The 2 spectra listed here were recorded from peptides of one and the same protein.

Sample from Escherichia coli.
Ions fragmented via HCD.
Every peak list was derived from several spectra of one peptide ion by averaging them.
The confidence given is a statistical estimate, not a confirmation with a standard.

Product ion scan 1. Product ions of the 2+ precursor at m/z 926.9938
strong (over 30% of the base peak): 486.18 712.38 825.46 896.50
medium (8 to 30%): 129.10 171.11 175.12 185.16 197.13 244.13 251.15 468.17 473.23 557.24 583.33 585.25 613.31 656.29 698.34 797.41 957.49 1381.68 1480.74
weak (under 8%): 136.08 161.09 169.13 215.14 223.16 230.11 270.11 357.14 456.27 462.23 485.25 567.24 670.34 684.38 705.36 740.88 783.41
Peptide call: HIYAQVIAPN[Deamidated]GSEVLVAA 99%
Assignments:
Imm-Y: 136.08
y2+: 161.09
internal VA: 171.11
a2+: 223.16
b2+: 251.15
internal PN[Deamidated]G: 270.11
internal PN[Deamidated]GS: 357.14
internal YAQV: 462.23
b4+: 485.25
internal PN[Deamidated]GSE: 486.18
internal PN[Deamidated]GSEV: 585.25
b5+: 613.31
a6+: 684.38
b6+: 712.38
b14++: 740.88
b7+: 825.46
b8+: 896.50
y10+: 957.49
b13+: 1381.68
b14+: 1480.74

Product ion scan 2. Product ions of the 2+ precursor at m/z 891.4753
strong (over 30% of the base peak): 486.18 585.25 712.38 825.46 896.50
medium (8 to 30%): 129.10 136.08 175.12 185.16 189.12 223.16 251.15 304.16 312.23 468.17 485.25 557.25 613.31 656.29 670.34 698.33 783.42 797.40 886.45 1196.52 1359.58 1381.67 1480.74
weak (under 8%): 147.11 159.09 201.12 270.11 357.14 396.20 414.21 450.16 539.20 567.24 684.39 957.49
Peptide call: HIYAQVIAPN[Deamidated]GSEVLVA 99%
Assignments:
Imm-Y: 136.08
y2+: 189.12
a2+: 223.16
b2+: 251.15
internal PN[Deamidated]G: 270.11
internal VLV: 312.23
internal PN[Deamidated]GS: 357.14
b3-H2O+: 396.20
b3+: 414.21
b4+: 485.25
internal PN[Deamidated]GSE: 486.18
internal PN[Deamidated]GSEV: 585.25
b5+: 613.31
a6+: 684.39
b6+: 712.38
b7+: 825.46
y9+: 886.45
b8+: 896.50
y10+: 957.49
b13+: 1381.67
b14+: 1480.74

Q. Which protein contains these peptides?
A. Large ribosomal subunit protein uL18 (rplR, P0C018).

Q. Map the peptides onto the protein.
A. HIYAQVIAPNGSEVLVA (34-50), HIYAQVIAPNGSEVLVAA (34-51).

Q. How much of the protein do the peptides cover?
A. 18 of its 117 residues (15%).